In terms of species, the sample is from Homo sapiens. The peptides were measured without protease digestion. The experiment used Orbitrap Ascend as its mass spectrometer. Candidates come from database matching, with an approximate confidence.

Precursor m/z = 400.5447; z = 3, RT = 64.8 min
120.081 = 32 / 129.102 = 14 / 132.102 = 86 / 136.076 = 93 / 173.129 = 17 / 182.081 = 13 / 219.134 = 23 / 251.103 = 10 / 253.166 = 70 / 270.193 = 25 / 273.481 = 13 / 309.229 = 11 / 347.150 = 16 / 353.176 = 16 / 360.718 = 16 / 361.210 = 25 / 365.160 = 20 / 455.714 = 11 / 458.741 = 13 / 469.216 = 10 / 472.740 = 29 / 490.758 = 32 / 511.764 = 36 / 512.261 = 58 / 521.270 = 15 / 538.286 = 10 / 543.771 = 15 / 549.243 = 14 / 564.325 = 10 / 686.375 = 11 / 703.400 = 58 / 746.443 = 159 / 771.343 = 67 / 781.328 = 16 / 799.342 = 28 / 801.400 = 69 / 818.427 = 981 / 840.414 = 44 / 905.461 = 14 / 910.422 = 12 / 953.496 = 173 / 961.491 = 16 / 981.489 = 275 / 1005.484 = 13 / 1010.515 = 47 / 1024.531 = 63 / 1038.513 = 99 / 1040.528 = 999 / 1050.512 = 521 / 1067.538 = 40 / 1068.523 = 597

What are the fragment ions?
m/z 132.10: y1 +L
m/z 219.13: y2 +S
m/z 543.77: y9 2+
m/z 270.19: b2 +IR
m/z 703.40: b6
m/z 818.43: b7 +D
m/z 981.49: b8 +Y
m/z 1068.52: b9 +S
m/z 253.17: b2-NH3
m/z 686.38: b6-NH3
m/z 801.40: b7-NH3
m/z 1050.51: b9-H2O
m/z 953.50: a8
m/z 1040.53: a9
m/z 251.10: internal-YS
m/z 136.08: imm Y

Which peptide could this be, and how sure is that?
* IRYGGRDYSL (0.99)

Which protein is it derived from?
Myoferlin (MYOF, Q9NZM1), residues 1698 to 1707.